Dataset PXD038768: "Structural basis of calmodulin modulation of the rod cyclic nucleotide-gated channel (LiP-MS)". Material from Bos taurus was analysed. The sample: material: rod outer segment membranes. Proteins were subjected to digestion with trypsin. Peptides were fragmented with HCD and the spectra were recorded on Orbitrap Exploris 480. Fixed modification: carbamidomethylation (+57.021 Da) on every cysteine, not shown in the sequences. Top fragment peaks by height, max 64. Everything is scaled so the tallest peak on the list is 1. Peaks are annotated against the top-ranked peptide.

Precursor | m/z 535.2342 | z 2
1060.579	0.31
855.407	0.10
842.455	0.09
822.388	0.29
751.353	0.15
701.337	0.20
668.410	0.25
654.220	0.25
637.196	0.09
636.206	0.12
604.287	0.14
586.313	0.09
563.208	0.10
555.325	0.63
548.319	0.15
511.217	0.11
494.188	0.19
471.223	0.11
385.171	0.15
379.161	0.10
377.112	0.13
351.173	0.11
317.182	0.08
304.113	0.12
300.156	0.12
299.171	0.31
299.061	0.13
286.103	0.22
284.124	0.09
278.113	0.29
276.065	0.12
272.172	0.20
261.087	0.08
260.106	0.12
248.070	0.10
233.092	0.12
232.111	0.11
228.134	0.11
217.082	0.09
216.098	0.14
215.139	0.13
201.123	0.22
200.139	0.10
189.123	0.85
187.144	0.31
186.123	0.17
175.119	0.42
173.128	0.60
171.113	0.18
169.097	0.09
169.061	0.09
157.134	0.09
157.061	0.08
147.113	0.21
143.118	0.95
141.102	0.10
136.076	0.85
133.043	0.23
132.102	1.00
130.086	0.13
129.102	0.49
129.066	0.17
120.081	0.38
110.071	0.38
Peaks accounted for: 132.10 y1 +L; 189.12 y2 +G; 317.18 y3 +Q; 278.11 b2 +YN; 379.16 b3 +T; 494.19 b4 +D; 654.22 b5 +C; 171.11 y2-H2O; 299.17 y3-H2O; 300.16 y3-NH3; 260.11 b2-H2O; 261.09 b2-NH3; 636.21 b5-H2O; 637.20 b5-NH3; 377.11 int. TDC; 133.04 C(cam) immonium; 136.08 Y immonium
Hits:
#1 YNTDCVQGL (near certain, 99%)
Modifications: only the fixed ones
Protein match: Sodium/potassium-transporting ATPase alpha-3 chain (atp1A3, Q8HYW6)
Neutral mass: 1068.454 Da
Cleavage: one end was not made by the enzyme